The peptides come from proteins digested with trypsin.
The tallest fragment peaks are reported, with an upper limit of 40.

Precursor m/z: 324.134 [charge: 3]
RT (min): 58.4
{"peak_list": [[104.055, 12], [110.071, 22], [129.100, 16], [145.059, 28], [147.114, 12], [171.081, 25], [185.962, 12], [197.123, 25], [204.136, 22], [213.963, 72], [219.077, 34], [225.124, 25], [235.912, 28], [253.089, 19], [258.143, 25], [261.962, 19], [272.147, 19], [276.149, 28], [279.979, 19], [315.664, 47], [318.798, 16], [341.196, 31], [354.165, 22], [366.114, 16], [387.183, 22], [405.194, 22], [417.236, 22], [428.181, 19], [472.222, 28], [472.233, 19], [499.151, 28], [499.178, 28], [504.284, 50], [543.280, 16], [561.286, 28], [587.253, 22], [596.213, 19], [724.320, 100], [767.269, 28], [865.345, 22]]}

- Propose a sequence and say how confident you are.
  DMHDMHGK
ID confidence: very strong
Runners-up: nothing close

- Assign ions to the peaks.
  104.055 [imm M]; 110.071 [imm H]; 129.100 [y1-H2O]; 147.114 [y1]; 204.136 [y2]; 219.077 [a2]; 341.196 [y3]; 366.114 [b3-H2O]; 428.181 [y7++]; 472.233 [y4]; 499.151 [b4]; 587.253 [y5]; 724.320 [y6]; 767.269 [b6]

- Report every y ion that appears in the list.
  y1, y2, y3, y4, y5, y6 and y7.

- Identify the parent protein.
  Catalase (BB451_06215, A0AB73QM94, Helicobacter pylori), residues 492 to 499 (other genes whose proteins hold it: 4).